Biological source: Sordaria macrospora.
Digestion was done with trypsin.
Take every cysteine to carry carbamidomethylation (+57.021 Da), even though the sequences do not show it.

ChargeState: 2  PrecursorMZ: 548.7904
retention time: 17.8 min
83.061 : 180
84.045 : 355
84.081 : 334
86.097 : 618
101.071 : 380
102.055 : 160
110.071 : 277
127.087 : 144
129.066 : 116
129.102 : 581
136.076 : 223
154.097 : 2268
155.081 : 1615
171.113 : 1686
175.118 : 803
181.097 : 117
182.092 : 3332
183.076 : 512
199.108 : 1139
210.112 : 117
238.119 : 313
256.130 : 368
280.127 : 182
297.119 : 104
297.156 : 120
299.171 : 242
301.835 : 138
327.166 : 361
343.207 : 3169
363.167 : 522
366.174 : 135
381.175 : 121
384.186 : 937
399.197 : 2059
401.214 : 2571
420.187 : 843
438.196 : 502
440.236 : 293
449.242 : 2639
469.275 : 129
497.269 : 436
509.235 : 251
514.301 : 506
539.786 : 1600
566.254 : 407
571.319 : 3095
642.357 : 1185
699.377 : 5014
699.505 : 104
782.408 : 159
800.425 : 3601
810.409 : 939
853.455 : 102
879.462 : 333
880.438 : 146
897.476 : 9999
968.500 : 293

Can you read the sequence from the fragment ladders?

With a charge of 2+, the precursor at m/z 548.7904 amounts to 1095.566 Da as a neutral molecule.

Series: y; read from: C-terminus; start: water plus a proton (19.018):
y1 175.118: +156.100 = R
y3 401.214: +226.096 = a gap, perhaps E + P
y4 514.301: +113.087 = L/I
y5 571.319: +57.018 = G
y6 642.357: +71.038 = A
y7 699.377: +57.020 = G
y8 800.425: +101.048 = T
y9 897.476: +97.051 = P
End of the y ladder to MH+: 199.10 = a gap, perhaps A + Q

Result: [gap 199.10]PTGAGL[gap 226.096]R, incomplete where a mass is shown. L = Leu or Ile.

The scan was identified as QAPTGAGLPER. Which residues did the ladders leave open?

Gap 199.10 -> QA (199.096)
Gap 226.096 -> PE (226.095)
Its calculated mass is 1095.567 Da, and the precursor gives 1095.566.

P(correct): 99%
Labelled peaks: [(897.476, "y9"), (699.377, "y7"), (800.425, "y8"), (182.092, "b2-H2O"), (571.319, "y5"), (449.242, "y9++"), (401.214, "y3"), (171.113, "internal-GL"), (539.786, "parent-H2O++"), (642.357, "y6"), (199.108, "internal-PT"), (384.186, "y3-NH3"), (175.118, "y1"), (86.097, "L/I immonium"), (183.076, "b2-NH3"), (514.301, "y4"), (438.196, "b5-NH3"), (497.269, "y4-NH3"), (566.254, "b7-NH3"), (101.071, "a1"), (256.130, "internal-PTG"), (327.166, "internal-APTG"), (84.045, "E-H2O immonium"), (879.462, "y9-H2O"), (238.119, "internal-PTG-H2O"), (440.236, "y9-H2O++"), (509.235, "b6-NH3"), (299.171, "internal-GAGL"), (280.127, "b3-NH3"), (102.055, "E immonium"), (782.408, "y8-H2O"), (381.175, "b4-NH3"), (297.156, "b3"), (181.097, "internal-PT-H2O"), (129.066, "internal-GA")]